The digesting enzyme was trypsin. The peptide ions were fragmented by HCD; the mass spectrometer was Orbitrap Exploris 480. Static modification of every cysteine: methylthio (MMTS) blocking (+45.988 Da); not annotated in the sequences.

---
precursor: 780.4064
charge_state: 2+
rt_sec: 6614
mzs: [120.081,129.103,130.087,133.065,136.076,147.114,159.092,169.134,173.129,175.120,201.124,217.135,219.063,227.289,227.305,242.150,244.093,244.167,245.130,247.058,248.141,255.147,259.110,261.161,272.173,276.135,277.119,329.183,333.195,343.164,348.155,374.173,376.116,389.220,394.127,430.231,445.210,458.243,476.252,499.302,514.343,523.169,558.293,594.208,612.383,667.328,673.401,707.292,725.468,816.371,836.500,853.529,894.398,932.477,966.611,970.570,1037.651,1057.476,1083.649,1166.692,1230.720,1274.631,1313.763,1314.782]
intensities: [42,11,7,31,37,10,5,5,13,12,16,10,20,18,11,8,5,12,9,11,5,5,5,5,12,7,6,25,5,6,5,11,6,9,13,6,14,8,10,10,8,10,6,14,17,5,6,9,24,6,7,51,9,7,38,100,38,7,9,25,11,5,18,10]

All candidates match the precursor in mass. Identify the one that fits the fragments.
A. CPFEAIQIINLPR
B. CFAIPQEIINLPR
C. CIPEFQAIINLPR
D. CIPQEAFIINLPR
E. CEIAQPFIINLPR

Answer: A, CPFEAIQIINLPR. Tally of matched b and y ions: 15 for A, 5 for B, 5 for C, 5 for D and 5 for E.

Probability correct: 99%
Assignments: 120.081 (imm(F)), 175.120 (y1), 217.135 (internal PF-CO), 219.063 (a2), 242.150 (internal IQ), 245.130 (internal PF), 247.058 (b2), 255.147 (y2-NH3), 259.110 (internal FE-H2O), 272.173 (y2), 277.119 (internal FE), 348.155 (internal FEA), 374.173 (internal PFE), 376.116 (b3-H2O), 394.127 (b3), 445.210 (internal PFEA), 499.302 (y4), 523.169 (b4), 558.293 (internal PFEAI), 594.208 (b5), 612.383 (y5), 707.292 (b6), 725.468 (y6), 836.500 (y7-NH3), 853.529 (y7), 966.611 (y8), 1037.651 (y9), 1166.692 (y10), 1313.763 (y11)